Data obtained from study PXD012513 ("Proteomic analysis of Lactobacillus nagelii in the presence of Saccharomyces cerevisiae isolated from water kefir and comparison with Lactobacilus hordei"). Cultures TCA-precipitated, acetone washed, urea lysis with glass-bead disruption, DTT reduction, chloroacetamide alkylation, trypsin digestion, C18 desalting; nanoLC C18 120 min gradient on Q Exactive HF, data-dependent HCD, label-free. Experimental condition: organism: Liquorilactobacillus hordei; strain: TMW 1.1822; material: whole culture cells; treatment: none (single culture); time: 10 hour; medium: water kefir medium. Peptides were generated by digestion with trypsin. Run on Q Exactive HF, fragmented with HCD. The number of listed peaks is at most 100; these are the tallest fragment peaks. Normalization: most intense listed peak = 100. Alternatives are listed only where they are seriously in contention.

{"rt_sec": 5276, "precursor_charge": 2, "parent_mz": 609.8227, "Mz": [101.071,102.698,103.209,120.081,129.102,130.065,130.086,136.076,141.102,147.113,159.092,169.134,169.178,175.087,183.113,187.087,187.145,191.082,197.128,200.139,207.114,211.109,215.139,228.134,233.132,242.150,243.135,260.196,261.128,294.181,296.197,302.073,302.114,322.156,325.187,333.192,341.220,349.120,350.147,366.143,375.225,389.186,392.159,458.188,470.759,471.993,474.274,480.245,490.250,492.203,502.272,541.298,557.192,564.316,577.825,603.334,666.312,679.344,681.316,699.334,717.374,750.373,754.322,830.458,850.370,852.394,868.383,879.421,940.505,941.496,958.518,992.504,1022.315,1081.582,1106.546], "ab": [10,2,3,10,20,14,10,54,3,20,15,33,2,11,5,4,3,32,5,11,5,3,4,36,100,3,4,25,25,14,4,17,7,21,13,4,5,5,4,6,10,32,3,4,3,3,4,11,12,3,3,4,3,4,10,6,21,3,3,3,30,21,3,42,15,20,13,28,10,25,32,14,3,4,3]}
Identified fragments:
233.132 → a2
830.458 → y7
389.186 → b3
958.518 → y8
717.374 → y6
261.128 → b2
260.196 → y2
941.496 → y8-NH3
129.102 → y1-H2O
147.113 → y1
325.187 → b3-CH4SO
490.250 → y4
940.505 → y8-H2O
375.225 → y3
130.086 → y1-NH3
101.071 → imm. Q
577.825 → precursor-CH4SO++
603.334 → y5
197.128 → b2-CH4SO
458.188 → internal NIDD
474.274 → a4
502.272 → b4
470.759 → y8-H2O++
Sequence: M[Oxidation]IQINIDDIK (prob. 0.99)
Modifications: oxidation on M1
Molecular formula: C52H91N13O18S
Bonds covered: 8 of 9
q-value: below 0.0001
From protein: DUF917 domain-containing protein (BSQ49_05980, A0A3S6QP33)
Species: Liquorilactobacillus hordei
Neutral mass: 1217.631 Da
Probably mixed in: LNIEADEFLR (2+, m/z 610.32): b2 228.134, b3 341.220, b5 541.298, y4 564.316, y5 679.344, y6 750.373, y7 879.421, y8 992.504, y9 1106.546